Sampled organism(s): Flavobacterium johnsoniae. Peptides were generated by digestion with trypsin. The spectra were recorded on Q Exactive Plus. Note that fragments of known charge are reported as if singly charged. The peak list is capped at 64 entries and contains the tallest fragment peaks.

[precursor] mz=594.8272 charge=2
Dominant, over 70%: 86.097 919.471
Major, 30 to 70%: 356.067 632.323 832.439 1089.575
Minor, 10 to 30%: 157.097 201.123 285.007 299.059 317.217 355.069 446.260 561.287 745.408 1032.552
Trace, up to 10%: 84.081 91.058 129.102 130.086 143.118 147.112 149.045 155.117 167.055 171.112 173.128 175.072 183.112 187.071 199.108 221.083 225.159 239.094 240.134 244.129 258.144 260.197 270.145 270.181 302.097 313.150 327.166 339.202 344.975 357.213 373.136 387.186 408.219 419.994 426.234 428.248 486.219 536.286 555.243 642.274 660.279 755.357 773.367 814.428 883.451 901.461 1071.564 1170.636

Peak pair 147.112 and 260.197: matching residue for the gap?
For a gap of 113.085, the match is leucine or isoleucine (L/I), with residue mass 113.084.

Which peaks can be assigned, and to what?
y_1 +K 147.112 | y_2 +I 260.197 | y_3 +G 317.217 | y_4 +E 446.260 | y_5 +D 561.287 | y_6 +A 632.323 | y_7 +L 745.408 | y_8 +S 832.439 | y_9 +S 919.471 | y_10 +L 1032.552 | y_11 +G 1089.575 | b_2 +VG 157.097 | b_3 +L 270.181 | b_4 +S 357.213 | y_1-NH3 130.086 | y_4-H2O 428.248 | y_8-H2O 814.428 | y_9-H2O 901.461 | y_11-H2O 1071.564 | y_11-H2O²⁺ 536.286 | b_4-H2O 339.202 | b_5-H2O 426.234 | a_2 129.102 | internal GL-CO 143.118 | internal GL 171.112 | internal LS-CO 173.128 | internal SS 175.072 | internal LS-H2O 183.112 | internal AD 187.071 | internal LS 201.123 | internal GLS-H2O 240.134 | internal GLS 258.144 | internal DEG 302.097 | internal ADEG 373.136 | internal SLAD 387.186 | immonium K-NH3 84.081 | immonium L/I 86.097

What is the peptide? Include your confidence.
1. VGLSSLADEGIK (confidence 0.99)

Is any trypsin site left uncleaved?
Count: 0.

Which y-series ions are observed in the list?
y1, y2, y3, y4, y5, y6, y7, y8, y9, y10 and y11.

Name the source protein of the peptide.
DUF4197 domain-containing protein (SAMN05444388_10568, A0A1M5NN67), residues 90 to 101; the same sequence is also encoded elsewhere (other genes: 1).